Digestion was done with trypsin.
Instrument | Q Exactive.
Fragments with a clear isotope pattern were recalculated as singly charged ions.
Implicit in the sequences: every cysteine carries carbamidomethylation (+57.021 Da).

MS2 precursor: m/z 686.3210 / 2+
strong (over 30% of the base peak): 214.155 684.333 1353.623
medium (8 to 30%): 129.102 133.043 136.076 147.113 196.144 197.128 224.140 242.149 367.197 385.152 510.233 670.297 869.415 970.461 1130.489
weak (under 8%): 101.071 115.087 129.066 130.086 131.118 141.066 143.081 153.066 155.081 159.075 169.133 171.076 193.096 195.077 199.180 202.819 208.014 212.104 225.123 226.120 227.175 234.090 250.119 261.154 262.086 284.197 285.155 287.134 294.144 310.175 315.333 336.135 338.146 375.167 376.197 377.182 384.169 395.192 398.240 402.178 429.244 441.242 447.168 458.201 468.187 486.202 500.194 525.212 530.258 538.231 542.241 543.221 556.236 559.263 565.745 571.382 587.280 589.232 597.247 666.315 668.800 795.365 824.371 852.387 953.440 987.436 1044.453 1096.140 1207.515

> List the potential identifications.
QLCTGQPGYGYK - very strong

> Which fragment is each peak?
y_1 147.113; y_2 310.175; y_3 367.197; y_4 530.258; y_5 587.280; y_6 684.333; y_8 869.415; y_9 970.461; y_10 1130.489; y_10 2+ 565.745; b_2 242.149; b_3 402.178; y_1-H2O 129.102; y_1-NH3 130.086; y_7-NH3 795.365; y_8-NH3 852.387; y_9-NH3 953.440; b_2-H2O 224.140; b_2-NH3 225.123; b_3-H2O 384.169; b_3-NH3 385.152; b_4-NH3 486.202; b_5-H2O 542.241; b_5-NH3 543.221; b_6-H2O 670.297; b_8-H2O 824.371; b_9-H2O 987.436; b_10-H2O 1044.453; b_11-H2O 1207.515; a_1 101.071; a_2 214.155; internal TG-H2O 141.066; internal PG 155.081; internal TG 159.075; internal QP 226.120; internal CT-CO 234.090; internal CT 262.086; internal TGQ 287.134; internal LCT 375.167; internal CTGQ 447.168; internal PGYGY 538.231; imm(C(cam)) 133.043; imm(Y) 136.076

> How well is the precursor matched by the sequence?
Against the calculated m/z of 686.3217, the error is -1.0 ppm.

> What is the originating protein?
Peptidyl-prolyl cis-trans isomerase (ppiaa, A0A8M1PHT1), residues 38 to 49.

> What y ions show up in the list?
y1, y2, y3, y4, y5, y6, y8, y9 and y10.

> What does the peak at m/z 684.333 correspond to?
mz=684.333; ion=y_6; description=the last 6 residues (PGYGYK), charge 1+